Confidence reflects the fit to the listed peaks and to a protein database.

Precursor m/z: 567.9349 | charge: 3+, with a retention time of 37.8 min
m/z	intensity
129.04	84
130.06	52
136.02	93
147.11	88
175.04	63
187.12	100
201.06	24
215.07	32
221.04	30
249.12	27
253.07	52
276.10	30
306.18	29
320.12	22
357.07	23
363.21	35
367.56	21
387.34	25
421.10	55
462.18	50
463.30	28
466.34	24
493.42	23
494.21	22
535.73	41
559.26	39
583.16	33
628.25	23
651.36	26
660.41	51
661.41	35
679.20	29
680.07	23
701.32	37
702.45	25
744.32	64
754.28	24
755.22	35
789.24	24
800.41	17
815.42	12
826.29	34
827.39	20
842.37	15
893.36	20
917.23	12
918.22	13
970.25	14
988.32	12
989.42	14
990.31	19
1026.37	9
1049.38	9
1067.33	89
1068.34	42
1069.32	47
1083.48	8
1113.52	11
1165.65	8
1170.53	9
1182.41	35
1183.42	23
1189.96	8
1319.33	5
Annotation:
136.02  immonium Y
175.04  y1
187.12  a2
215.07  b2
306.18  y2
363.21  y3
462.18  y4
651.36  y11-H2O++
660.41  y11++
744.32  y13++
754.28  y6
970.25  y8
1049.38  y9-H2O
1067.33  y9
1068.34  y9 M+1
1083.48  a10
1182.41  y10
1183.42  y10 M+1
1319.33  y11
Matches:
  ITPAHDPTDYEVGMR (confidence 0.99)
Chemical formula: C73H112N20O25S | Share of listed intensity explained: 39% | Bond coverage: 10 of 14 | Measured neutral mass: 1700.783 Da

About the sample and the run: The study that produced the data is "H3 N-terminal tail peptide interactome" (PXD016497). The sample was taken from Xenopus laevis. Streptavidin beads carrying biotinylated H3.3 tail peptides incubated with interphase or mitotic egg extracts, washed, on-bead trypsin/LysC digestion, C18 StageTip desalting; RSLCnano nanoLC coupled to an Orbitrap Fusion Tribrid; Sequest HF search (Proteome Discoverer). Sample details: material: egg extract; extract: biotinylated H3.3 N-terminal tail peptide pull-down, streptavidin beads. The peptides result from digestion with trypsin. Fragmentation method: HCD. Fragment m/z values are accurate only to about 0.5.